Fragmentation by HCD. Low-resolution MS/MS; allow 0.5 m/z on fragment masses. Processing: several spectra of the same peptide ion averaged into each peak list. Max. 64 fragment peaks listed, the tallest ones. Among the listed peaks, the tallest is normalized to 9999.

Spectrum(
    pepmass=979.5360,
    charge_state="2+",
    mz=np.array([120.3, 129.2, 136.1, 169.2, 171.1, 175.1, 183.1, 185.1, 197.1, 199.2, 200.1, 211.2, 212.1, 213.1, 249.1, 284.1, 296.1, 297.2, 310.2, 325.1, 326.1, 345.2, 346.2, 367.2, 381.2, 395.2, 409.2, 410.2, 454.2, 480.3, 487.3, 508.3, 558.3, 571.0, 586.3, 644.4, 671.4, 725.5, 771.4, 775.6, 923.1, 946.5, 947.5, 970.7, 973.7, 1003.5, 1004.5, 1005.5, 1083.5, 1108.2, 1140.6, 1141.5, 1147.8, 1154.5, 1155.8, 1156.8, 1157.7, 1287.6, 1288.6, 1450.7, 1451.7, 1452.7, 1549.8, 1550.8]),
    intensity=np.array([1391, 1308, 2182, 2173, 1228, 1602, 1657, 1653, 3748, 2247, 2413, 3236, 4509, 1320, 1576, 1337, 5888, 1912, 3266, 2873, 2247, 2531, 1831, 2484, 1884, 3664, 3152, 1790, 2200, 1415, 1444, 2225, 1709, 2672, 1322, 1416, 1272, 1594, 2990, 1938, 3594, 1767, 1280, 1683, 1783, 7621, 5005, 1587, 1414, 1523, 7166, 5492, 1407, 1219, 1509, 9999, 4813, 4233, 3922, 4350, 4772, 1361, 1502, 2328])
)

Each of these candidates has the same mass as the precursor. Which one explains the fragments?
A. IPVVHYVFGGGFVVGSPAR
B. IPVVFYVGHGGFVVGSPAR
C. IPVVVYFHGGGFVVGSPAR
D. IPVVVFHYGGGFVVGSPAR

IPVVVYFHGGGFVVGSPAR, candidate C.

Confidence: 99%
Ions assigned: y11 1003.5, y12 1140.6, y12 isotope 1141.5, y11 isotope 1004.5, y14 isotope 1451.7, y14 1450.7, y13 1287.6, y13 isotope 1288.6, y18^2+ 923.1, b3 310.2, b2 211.2, b4 409.2, y3-H2O 325.1, y12^2+ 571.0, b5 508.3, imm. Y 136.1, y15^2+ 775.6, a4 381.2, y10 946.5, parent-H2O^2+ 970.7, a2 183.1, y1 175.1, y15 1549.8, y5 487.3, y13^2+ 644.4, a5 480.3, y6 586.3, y10 isotope 947.5, b6 671.4